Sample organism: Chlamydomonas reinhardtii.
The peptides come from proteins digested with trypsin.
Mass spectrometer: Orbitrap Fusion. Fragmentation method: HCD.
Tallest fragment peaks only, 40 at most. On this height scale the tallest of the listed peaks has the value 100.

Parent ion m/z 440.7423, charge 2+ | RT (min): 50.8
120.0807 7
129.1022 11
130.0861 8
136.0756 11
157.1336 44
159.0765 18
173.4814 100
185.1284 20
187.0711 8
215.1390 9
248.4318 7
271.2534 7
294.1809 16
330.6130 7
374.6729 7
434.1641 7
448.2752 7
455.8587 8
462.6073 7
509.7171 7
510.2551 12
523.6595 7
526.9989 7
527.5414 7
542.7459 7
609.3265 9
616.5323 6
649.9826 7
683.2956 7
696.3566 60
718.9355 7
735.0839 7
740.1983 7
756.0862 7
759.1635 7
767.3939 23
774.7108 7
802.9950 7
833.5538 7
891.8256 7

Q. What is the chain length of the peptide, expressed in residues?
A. The peptide is 8 residues long.

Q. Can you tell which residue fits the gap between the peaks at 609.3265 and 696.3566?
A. They sit 87.0301 apart, and that matches serine (S) (residue mass 87.0320).

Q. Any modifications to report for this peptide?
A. None.

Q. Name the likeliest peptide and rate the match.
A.
- LASVSEFK: very strong, 99%

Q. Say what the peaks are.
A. 120.08 is immonium F, 129.10 is y(1)-H2O, 130.09 is y(1)-NH3, 157.13 is a(2), 185.13 is b(2), 294.18 is y(2), 510.26 is y(4), 609.33 is y(5), 696.36 is y(6), 767.39 is y(7)

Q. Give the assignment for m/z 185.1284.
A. It is b(2) at m/z 185.1284: the first 2 residues (LA), charge 1+.

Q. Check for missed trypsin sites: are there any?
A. None.

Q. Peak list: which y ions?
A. y2, y4, y5, y6 and y7.

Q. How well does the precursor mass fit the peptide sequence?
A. The m/z calculates to 440.7424, so the error is -0.2 ppm.